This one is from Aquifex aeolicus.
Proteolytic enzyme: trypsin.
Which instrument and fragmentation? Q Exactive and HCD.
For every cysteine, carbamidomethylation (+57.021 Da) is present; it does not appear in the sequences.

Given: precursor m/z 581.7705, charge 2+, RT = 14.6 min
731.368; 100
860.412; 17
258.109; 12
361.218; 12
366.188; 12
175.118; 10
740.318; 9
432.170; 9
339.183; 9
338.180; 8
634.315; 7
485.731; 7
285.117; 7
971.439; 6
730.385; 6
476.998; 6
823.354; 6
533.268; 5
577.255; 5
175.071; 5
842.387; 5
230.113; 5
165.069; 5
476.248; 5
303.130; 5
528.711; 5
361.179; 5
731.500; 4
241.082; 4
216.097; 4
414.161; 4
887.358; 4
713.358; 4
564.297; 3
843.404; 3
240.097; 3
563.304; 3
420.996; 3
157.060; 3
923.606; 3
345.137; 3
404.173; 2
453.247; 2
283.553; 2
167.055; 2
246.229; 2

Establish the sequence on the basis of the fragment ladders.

Taking the precursor at m/z 581.7705 with its charge of 2+, we get a neutral mass of 1161.526 Da.

The y-ion series, read from the C-terminus, with a start of 19.018 (water plus a proton):
y1 175.118: +156.100 = R
y3 361.218: +186.100 = possibly S + V
y4 476.248: +115.030 = maybe D
y5 533.268: +57.020 = G
y6 634.315: +101.047 = T
y7 731.368: +97.053 = P
y8 860.412: +129.044 = E
Interval from the last y ion to the full peptide (MH+): 302.12 = an unread stretch

Here is the b series, read from the N-terminus and starting from a proton (1.007):
b2 175.071: +174.064 = maybe S + S
b3 303.130: +128.059 = Q
b4 432.170: +129.040 = E

Together the steps give <gap 174.064>QEPTG<gap 115.030><gap 186.100>R, with each open stretch written as its mass.

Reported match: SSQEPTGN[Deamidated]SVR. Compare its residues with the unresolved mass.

SS accounts for the 174.064 gap (calc. 174.064).
N[Deamidated] accounts for the 115.030 gap (calc. 115.027).
SV accounts for the 186.100 gap (calc. 186.100).
Peptide mass: 1161.526 Da (calculated).

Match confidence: very strong, 99%
Identified fragments: y1 175.118 | y3 361.218 | y4 476.248 | y5 533.268 | y6 634.315 | y7 731.368 | y7²⁺ 366.188 | y8 860.412 | b2 175.071 | b3 303.130 | b4 432.170 | y7-H2O 713.358 | y9-NH3 971.439 | y9-H2O²⁺ 485.731 | b2-H2O 157.060 | b3-H2O 285.117 | b4-H2O 414.161 | internal SQ 216.097 | internal QE-CO 230.113 | internal QE-H2O 240.097 | internal QE 258.109 | internal SQE 345.137